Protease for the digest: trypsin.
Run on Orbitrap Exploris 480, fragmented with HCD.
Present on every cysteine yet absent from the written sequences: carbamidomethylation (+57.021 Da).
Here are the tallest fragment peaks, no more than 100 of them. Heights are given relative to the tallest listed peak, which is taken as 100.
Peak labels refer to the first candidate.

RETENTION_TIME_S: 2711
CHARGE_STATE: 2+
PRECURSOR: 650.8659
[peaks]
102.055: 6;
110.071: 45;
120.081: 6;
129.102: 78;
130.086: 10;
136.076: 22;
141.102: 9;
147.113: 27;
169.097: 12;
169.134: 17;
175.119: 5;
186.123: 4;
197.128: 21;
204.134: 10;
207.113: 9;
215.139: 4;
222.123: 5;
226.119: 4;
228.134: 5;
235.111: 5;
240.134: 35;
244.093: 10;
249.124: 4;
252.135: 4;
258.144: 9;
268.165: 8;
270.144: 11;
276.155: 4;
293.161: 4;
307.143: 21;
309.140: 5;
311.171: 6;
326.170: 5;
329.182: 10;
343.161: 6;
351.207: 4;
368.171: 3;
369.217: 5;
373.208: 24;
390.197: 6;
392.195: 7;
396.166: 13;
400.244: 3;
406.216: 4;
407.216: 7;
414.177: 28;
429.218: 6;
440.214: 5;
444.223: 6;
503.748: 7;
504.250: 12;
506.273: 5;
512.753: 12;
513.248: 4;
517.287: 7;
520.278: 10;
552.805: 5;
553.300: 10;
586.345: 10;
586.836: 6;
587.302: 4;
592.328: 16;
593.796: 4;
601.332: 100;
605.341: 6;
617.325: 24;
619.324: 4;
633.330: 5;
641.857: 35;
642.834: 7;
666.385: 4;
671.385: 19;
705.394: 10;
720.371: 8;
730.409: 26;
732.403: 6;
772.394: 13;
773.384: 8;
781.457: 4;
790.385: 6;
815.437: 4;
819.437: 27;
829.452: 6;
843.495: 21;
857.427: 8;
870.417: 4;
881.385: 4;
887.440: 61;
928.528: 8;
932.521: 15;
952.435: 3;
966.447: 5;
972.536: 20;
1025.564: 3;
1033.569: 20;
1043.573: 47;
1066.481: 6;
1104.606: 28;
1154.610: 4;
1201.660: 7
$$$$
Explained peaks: 147.113 (y1 +K), 276.155 (y2 +E), 373.208 (y3 +P), 520.278 (y4 +F), 705.394 (y6 +GK), 819.437 (y7 +N), 932.521 (y8 +I), 1033.569 (y9 +T), 517.287 (y9++), 1104.606 (y10 +A), 552.805 (y10++), 1201.660 (y11 +P), 601.332 (y11++), 197.128 (b2 +VP), 268.165 (b3 +A), 369.217 (b4 +T), 781.457 (b8), 928.528 (b9 +F), 1154.610 (b11 +PE), 129.102 (y1-H2O), 130.086 (y1-NH3), 258.144 (y2-H2O), 592.328 (y11-H2O++), 351.207 (b4-H2O), 169.134 (a2), 641.857 (precursor-H2O++), 252.135 (int. PAT-H2O), 270.144 (int. PAT), 102.055 (E immonium), 120.081 (F immonium)
Candidates, best first:
- VPATINGKFPEK (0.99)
Elemental formula: C60H97N15O17
Bonds covered: 10 of 11
Observed mass: 1299.717 Da
Looks chimeric with: EKAELILNGGEK (2+), giving 329.182 (b3), 390.197 (y4), 617.325 (y6), 730.409 (y7), 843.495 (y8), 972.536 (y9), 1025.564 (b10), 1043.573 (y10)